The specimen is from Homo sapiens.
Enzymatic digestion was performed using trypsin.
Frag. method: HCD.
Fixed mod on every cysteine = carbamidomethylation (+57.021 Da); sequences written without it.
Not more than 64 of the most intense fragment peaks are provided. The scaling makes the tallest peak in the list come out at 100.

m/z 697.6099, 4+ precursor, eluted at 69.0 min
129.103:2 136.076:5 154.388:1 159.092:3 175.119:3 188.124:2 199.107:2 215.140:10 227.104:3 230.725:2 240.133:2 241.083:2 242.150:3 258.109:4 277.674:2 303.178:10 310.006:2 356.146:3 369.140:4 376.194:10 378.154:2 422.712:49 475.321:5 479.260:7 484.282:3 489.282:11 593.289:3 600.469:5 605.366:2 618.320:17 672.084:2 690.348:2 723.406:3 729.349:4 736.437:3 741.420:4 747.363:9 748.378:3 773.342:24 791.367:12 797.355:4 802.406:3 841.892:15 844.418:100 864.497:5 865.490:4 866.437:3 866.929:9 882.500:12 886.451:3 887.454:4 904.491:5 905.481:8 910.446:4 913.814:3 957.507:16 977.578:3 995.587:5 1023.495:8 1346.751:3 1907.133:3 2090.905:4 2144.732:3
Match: EKLQEIYLQAEEQEVLPEELSNR
Estimated confidence: strong
Next best: none
PTMs: none
Precursor error: +4.7 ppm
Bonds covered: 10 of 22
Protein: Uncharacterized protein CXorf38 (CXorf38, Q8TB03)
Residues: 249-271
Species: Homo sapiens
Precursor neutral mass: 2786.410 Da
What each peak is: 175.119 y1, 376.194 y3, 489.282 y4, 618.320 y5, 747.363 y6, 844.418 y7, 422.712 y7++, 957.507 y8, 479.260 y8++, 741.420 b6, 904.491 b7, 866.437 b14++, 729.349 y6-H2O, 240.133 b2-H2O, 723.406 b6-H2O, 886.451 b7-H2O, 887.454 b7-NH3, 199.107 int(PE-CO), 227.104 int(PE), 242.150 int(LQ), 258.109 int(QE), 356.146 int(PEE), 484.282 int(LQEI), 136.076 imm(Y)